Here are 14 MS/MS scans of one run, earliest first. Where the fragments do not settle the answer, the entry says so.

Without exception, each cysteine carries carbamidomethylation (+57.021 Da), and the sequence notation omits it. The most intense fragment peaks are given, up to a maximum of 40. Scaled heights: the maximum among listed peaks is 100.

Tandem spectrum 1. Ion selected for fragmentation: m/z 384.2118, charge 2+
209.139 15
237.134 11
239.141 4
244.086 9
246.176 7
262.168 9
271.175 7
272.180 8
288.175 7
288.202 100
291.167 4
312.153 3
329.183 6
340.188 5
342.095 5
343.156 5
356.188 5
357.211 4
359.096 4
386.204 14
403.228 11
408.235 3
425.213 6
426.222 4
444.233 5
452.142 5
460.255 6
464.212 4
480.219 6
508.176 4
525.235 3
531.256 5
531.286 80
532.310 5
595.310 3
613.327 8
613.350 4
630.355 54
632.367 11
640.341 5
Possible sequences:
1. HVAGDIR (0.99)
Chemical formula: C32H54N12O10
Species: Caulobacter vibrioides
Annotation:
y_2 288.202
y_3 403.228
y_4 460.255
y_5 531.286
y_6 630.355
b_2 237.134
b_5 480.219
y_2-NH3 271.175
y_3-NH3 386.204
y_6-NH3 613.327
a_2 209.139

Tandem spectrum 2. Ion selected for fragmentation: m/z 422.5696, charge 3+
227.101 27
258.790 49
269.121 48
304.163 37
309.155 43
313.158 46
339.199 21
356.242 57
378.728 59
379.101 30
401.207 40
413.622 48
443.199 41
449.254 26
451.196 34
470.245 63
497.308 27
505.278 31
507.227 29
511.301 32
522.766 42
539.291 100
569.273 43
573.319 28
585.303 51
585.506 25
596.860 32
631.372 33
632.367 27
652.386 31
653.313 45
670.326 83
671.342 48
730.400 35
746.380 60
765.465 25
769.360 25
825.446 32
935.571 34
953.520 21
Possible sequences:
1. IQALAVAETGHR (0.90)
Chemical formula: C54H92N18O17
Species: Caulobacter vibrioides
Annotation:
y_4 470.245
y_6 670.326
y_9 953.520
b_5 497.308
y_6-NH3 653.313

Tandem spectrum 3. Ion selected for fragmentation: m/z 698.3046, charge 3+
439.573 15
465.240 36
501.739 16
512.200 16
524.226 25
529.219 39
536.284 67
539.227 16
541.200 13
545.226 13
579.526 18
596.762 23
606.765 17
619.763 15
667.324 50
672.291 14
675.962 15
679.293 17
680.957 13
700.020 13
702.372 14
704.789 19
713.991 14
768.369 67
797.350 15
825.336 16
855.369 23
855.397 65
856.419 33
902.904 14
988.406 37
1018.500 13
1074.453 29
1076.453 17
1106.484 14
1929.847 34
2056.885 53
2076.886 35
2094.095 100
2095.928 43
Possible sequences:
1. YGATTHGDGQSYSTMANFGK (0.90)
Chemical formula: C89H129N25O32S
Species: Caulobacter vibrioides
Annotation:
y_4 465.240
y_5 536.284
y_6 667.324
y_7 768.369
y_8 855.397
y_19 1929.847
b_10 988.406
b_12++ 619.763
b_11-H2O++ 529.219
b_14-H2O++ 704.789

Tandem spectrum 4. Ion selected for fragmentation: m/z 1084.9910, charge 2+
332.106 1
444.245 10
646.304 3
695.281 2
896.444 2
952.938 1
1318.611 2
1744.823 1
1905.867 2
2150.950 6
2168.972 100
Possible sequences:
1. TYCGNVGVQYMHISDPAEK (0.90)
Chemical formula: C93H141N25O31S2
Species: Caulobacter vibrioides
Annotation:
y_4 444.245
y_6 646.304
y_8 896.444
y_11 1318.611
y_16 1744.823
y_17++ 952.938
b_6 695.281
prec 2168.972

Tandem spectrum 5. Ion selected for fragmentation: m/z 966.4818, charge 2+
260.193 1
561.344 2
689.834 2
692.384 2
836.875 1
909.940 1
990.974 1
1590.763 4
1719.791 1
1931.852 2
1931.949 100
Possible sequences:
1. IVEPDETARNDMPGFIK (0.90)
Chemical formula: C84H134N22O28S
Species: Caulobacter vibrioides
Annotation:
y_2 260.193
y_5 561.344
y_6 692.384
y_12++ 689.834
y_14 1590.763
y_15 1719.791
y_16++ 909.940
b_15++ 836.875
prec 1931.949

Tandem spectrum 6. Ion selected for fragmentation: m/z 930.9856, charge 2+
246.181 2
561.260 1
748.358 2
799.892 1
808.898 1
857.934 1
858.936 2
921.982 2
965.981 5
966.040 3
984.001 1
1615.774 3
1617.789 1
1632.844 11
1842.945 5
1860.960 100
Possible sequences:
1. IDGPLHDRPEWLADVK (0.90)
Chemical formula: C84H129N23O25
Species: Caulobacter vibrioides
Annotation:
y_2 246.181
y_14 1632.844
b_7 748.358
b_14 1615.774
b_15++ 857.934
b_14-NH3++ 799.892
prec-H2O++ 921.982
prec 1860.960

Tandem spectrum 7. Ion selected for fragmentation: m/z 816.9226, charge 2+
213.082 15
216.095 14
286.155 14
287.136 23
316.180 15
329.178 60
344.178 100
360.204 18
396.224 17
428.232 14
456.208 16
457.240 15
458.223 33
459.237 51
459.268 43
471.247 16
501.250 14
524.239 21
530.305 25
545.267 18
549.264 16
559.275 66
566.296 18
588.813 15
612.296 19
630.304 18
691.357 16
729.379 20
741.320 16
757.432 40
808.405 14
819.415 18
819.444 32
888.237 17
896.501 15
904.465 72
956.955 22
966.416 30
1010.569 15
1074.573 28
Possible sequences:
1. SQLETAVM[+15.9949]NLAVNAR (0.99)
Chemical formula: C67H117N21O24S
Species: Caulobacter vibrioides
Annotation:
y_3 360.204
y_4 459.268
y_5 530.305
y_7 757.432
y_8 904.465
y_10 1074.573
b_2 216.095
b_3 329.178
b_4 458.223
b_5 559.275
b_6 630.304
b_7 729.379
y_10-CH4SO 1010.569
b_6-H2O 612.296
prec-NH3++ 808.405

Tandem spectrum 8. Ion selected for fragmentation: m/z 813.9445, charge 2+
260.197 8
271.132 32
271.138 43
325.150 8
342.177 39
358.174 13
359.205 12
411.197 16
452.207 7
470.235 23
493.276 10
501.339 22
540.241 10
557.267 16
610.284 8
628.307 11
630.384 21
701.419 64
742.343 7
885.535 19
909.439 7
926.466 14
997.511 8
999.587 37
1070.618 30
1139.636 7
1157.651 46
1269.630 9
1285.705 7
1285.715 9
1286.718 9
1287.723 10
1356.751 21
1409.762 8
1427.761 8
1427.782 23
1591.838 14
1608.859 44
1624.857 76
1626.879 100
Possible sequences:
1. AQAAQSANAIAEQLIK (0.99)
Chemical formula: C69H119N21O24
Species: Caulobacter vibrioides
Annotation:
y_2 260.197
y_4 501.339
y_5 630.384
y_6 701.419
y_8 885.535
y_9 999.587
y_10 1070.618
y_11 1157.651
y_12 1285.715
y_13 1356.751
y_14 1427.782
b_3 271.138
b_4 342.177
b_5 470.235
b_6 557.267
b_7 628.307
b_8 742.343
b_10 926.466
b_11 997.511
y_11-H2O 1139.636
y_14-H2O 1409.762
b_4-NH3 325.150
b_6-NH3 540.241
b_10-NH3 909.439
prec 1626.879
internal AAQS 358.174
y_12 13C 1286.718
y_12 13C2 1287.723

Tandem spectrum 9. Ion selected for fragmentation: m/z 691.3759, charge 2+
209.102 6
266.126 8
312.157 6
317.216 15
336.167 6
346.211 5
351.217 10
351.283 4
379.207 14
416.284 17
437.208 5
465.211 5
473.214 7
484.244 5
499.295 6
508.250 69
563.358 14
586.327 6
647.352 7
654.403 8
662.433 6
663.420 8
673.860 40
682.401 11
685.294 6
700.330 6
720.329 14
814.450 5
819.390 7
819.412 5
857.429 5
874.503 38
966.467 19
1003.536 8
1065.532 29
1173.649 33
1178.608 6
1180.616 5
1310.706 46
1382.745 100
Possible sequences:
1. AHGLEPDVFVLGK (0.99)
Chemical formula: C64H100N16O18
Species: Caulobacter vibrioides
Annotation:
y_3 317.216
y_4 416.284
y_5 563.358
y_6 662.433
y_8 874.503
y_9 1003.536
y_11 1173.649
y_12 1310.706
b_2 209.102
b_3 266.126
b_4 379.207
b_5 508.250
b_7 720.329
b_8 819.390
b_9 966.467
b_10 1065.532
b_11 1178.608
y_12-NH3++ 647.352
internal PDV 312.157
internal VFV 346.211

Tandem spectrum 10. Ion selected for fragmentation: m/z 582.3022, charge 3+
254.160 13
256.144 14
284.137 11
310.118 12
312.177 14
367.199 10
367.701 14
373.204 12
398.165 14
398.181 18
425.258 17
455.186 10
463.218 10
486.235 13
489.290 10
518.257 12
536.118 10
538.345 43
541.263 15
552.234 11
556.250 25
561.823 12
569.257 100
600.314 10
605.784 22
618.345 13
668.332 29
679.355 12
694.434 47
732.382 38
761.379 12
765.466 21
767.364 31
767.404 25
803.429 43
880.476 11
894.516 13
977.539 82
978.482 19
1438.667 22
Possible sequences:
1. ALGENPWPIVVPCHR (0.90)
Chemical formula: C79H121N23O20S
Species: Caulobacter vibrioides
Annotation:
y_2 312.177
y_4 569.257
y_5 668.332
y_6 767.404
y_7 880.476
y_8 977.539
y_3-NH3 455.186
y_4-NH3 552.234
y_11-NH3++ 679.355
internal GENP 398.165
internal NPW 398.181

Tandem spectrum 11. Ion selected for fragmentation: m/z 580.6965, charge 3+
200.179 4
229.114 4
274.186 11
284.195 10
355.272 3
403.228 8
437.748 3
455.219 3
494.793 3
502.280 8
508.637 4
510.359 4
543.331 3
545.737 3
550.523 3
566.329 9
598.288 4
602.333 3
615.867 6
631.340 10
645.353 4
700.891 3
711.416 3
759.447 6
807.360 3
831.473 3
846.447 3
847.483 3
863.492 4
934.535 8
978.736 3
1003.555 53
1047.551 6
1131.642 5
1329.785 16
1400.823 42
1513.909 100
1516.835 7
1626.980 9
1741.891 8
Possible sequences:
1. LIIAVVKPFKLDEVR (0.99)
Chemical formula: C83H142N20O20
Species: Caulobacter vibrioides
Annotation:
y_2 274.186
y_3 403.228
y_5 631.340
y_8 1003.555
y_8++ 502.280
y_9 1131.642
y_9++ 566.329
y_10++ 615.867
y_11 1329.785
y_12 1400.823
y_13 1513.909
y_14 1626.980
b_5 510.359
internal IAV 284.195

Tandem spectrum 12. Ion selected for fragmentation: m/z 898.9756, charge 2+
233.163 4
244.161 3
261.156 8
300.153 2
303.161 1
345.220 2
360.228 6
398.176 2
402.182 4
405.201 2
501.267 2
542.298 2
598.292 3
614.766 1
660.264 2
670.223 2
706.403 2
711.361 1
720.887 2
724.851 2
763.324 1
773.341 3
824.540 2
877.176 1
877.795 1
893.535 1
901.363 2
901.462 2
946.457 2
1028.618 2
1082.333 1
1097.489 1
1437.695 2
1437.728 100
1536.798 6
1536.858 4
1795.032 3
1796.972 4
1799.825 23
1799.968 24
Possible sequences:
1. LFVPPSDAYTLTFTPK (0.90)
Chemical formula: C87H129N17O24
Species: Caulobacter vibrioides
Annotation:
y_2 244.161
y_6 706.403
y_13 1437.728
y_14 1536.798
b_2 261.156
b_3 360.228
a_2 233.163

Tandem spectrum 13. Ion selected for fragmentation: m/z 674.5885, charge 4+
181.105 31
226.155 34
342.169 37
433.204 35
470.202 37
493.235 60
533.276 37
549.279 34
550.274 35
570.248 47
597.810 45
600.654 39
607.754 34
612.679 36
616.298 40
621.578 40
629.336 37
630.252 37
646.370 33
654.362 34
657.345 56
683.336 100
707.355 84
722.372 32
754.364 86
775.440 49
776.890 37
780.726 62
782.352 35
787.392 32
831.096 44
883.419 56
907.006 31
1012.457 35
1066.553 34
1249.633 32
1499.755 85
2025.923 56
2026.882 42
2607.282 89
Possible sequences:
1. MVMHALAEELAGPVHALSIHASAPGDA (0.90)
Chemical formula: C117H187N33O36S2
Species: Caulobacter vibrioides
Annotation:
y_16 1499.755
b_5 570.248
b_6 683.336
b_6++ 342.169
b_7 754.364
b_8 883.419
b_9 1012.457
b_25+++ 831.096
y_17-H2O++ 776.890
b_8-H2O++ 433.204

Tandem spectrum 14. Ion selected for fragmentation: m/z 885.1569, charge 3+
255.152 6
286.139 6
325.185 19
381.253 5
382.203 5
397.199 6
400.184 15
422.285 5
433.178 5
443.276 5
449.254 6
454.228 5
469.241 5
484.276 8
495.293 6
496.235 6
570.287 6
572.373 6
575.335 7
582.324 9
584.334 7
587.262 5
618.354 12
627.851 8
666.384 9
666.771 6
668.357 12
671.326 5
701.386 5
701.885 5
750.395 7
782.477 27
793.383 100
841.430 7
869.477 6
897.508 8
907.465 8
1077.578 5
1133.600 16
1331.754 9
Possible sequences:
1. IIATVGQVDVAVSPAVGGIIPGYETAR (0.60)
2. none of these (0.40)
Annotation:
y_7 793.383
y_7++ 397.199
y_11 1133.600
b_8 782.477
b_9 897.508
b_4-H2O 381.253
b_7-NH3 666.384
internal DVA 286.139
internal GQVD 400.184
internal PAVGGI 495.293

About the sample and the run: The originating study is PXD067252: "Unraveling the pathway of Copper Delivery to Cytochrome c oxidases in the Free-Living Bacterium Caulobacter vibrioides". The material is from Caulobacter vibrioides NA1000. Proteins were cut into peptides with trypsin. What were the spectra measured on? timsTOF Pro.